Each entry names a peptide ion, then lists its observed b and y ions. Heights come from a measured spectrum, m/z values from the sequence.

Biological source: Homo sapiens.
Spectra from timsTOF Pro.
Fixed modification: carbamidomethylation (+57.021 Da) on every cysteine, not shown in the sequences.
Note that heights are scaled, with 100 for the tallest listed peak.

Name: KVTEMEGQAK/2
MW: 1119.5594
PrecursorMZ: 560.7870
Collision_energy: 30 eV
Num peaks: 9
403.230 77 y4
532.273 74 y5
663.313 57 y6
718.344 45 b6
792.356 5 y7
893.403 100 y8
903.424 30 b8
974.461 23 b9
992.472 46 y9

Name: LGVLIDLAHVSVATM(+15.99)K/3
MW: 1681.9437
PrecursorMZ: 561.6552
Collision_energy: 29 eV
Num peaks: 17
270.181 41 b3
294.148 29 y2
466.233 42 y4
496.349 35 b5
536.795 76 y10^2
565.301 81 y5
594.308 71 y11^2
650.850 65 y12^2
652.333 42 y6
707.392 100 y13^2
751.402 36 y7
756.926 95 y14^2
785.437 65 y15^2
888.461 99 y8
959.498 35 y9
1072.582 71 y10
1187.609 61 y11

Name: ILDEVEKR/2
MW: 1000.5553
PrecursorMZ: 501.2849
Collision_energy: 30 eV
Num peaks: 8
303.214 65 y2
342.202 29 b3
471.245 59 b4
531.325 100 y4
660.367 35 y5
699.356 56 b6
775.394 41 y6
888.479 69 y7

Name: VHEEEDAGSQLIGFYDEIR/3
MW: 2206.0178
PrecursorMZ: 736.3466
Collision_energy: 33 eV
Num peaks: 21
477.694 66 b9^2
532.273 91 y4
541.723 100 b10^2
563.301 59 y9^2
598.265 75 b11^2
624.262 64 b5
654.807 62 b12^2
695.336 51 y5
739.289 42 b6
756.852 73 b14^2
810.326 59 b7
842.404 43 y6
867.348 38 b8
899.426 89 y7
954.380 41 b9
1012.510 84 y8
1016.960 92 b18^2
1082.438 63 b10
1125.594 32 y9
1195.523 55 b11
1308.607 44 b12

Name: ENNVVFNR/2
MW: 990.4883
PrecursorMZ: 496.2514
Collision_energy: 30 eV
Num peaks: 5
358.136 50 b3
436.230 50 y3
535.299 54 y4
634.367 100 y5
748.410 26 y6

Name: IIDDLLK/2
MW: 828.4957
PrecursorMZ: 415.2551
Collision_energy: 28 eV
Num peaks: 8
260.197 52 y2
342.202 41 b3
373.281 52 y3
457.229 100 b4
488.308 42 y4
570.313 32 b5
603.335 69 y5
716.419 78 y6

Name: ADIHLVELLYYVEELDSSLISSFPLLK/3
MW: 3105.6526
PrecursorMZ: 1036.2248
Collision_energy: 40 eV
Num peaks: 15
470.334 47 y4
617.402 44 y5
715.390 28 b12^2
778.409 44 b7
791.466 100 y7
844.432 44 b14^2
891.493 22 b8
900.975 36 b15^2
904.550 31 y8
958.488 42 b16^2
1004.578 61 b9
1017.634 38 y9
1104.666 38 y10
1158.604 40 b20^2
1167.641 16 b10

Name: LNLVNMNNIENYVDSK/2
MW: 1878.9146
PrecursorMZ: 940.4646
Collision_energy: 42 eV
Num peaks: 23
228.134 49 b2
234.145 52 y2
341.218 77 b3
349.172 76 y3
440.287 52 b4
448.240 40 y4
554.330 83 b5
611.304 62 y5
685.370 51 b6
725.346 100 y6
799.413 32 b7
854.389 91 y7
913.456 39 b8
967.473 73 y8
1026.540 57 b9
1081.516 57 y9
1155.583 16 b10
1195.559 26 y10
1269.626 40 b11
1326.599 65 y11
1432.689 36 b12
1440.642 40 y12
1539.711 43 y13

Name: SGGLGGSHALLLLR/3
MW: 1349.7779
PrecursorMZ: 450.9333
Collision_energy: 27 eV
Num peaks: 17
288.203 14 y2
401.287 24 y3
418.279 52 y7^2
490.306 23 y9^2
514.371 61 y4
518.817 61 y10^2
575.359 38 y11^2
603.870 33 y12^2
627.455 100 y5
632.380 53 y13^2
698.492 24 y6
835.551 17 y7
837.421 13 b10
922.583 16 y8
950.505 15 b11
979.605 17 y9
1036.626 22 y10

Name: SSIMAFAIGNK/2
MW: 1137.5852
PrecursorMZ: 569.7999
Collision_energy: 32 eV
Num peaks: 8
318.177 100 y3
431.261 41 y4
502.298 39 y5
649.367 28 y6
708.339 43 b7
720.404 77 y7
851.444 46 y8
964.528 38 y9

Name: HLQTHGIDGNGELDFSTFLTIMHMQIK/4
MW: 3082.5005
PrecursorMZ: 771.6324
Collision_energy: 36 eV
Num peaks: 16
451.728 65 b8^2
480.257 52 b4
565.771 52 b11^2
617.315 43 b5
630.292 66 b12^2
631.343 68 y10^2
744.347 70 b14^2
787.395 36 y6
787.421 100 b7
861.398 39 b16^2
911.921 7 b17^2
985.456 40 b18^2
1001.527 54 y8
1063.026 49 y18^2
1114.611 33 y9
1261.680 57 y10